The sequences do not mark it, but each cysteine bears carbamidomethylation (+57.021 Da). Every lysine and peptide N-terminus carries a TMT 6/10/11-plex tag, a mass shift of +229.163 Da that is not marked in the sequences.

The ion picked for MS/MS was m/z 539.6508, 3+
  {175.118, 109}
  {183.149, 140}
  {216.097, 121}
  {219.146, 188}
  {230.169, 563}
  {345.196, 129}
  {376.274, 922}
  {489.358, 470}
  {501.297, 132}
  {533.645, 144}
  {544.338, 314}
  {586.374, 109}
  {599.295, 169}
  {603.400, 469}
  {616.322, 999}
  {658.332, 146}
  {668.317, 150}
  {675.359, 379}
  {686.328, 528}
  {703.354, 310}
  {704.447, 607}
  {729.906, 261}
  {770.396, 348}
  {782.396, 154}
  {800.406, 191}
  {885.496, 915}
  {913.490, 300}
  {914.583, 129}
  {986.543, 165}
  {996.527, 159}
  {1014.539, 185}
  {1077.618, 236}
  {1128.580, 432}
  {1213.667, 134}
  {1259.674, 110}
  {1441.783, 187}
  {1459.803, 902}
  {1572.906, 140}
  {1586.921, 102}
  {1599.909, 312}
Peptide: DRDSPITNLK
Certainty: near certain
Next best: -
Elemental formula: C64[13C]8H123N17[15N]2O22
Matched intensity: 70%
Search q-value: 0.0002
Source protein: Gamma-glutamyltransferase (NEMVEDRAFT_v1g202733, A7RVG4)
Position in protein: 208-217
Order not fixed by the main ion series: none
Peak assignments:
616.322,b3
376.274,y1
885.496,a6
704.447,y4
230.169,whole tag
686.328,b4-NH3
489.358,y2
603.400,y3
1128.580,b8
675.359,a4
703.354,b4
913.490,b6
800.406,b5
1014.539,b7
599.295,b3-NH3
986.543,a7
996.527,b7-H2O
782.396,b5-H2O
533.645,prec-H2O³⁺
501.297,b2
345.196,b1
914.583,y6
216.097,internal TN
586.374,y3-NH3

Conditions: Sample species: Nematostella vectensis. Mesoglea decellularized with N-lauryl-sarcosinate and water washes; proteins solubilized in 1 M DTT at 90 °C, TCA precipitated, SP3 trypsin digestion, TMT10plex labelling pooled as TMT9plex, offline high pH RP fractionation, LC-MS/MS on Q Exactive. Experimental condition: material: decellularized mesoglea (extracellular matrix). Digest: trypsin. The peptides were measured on Q Exactive.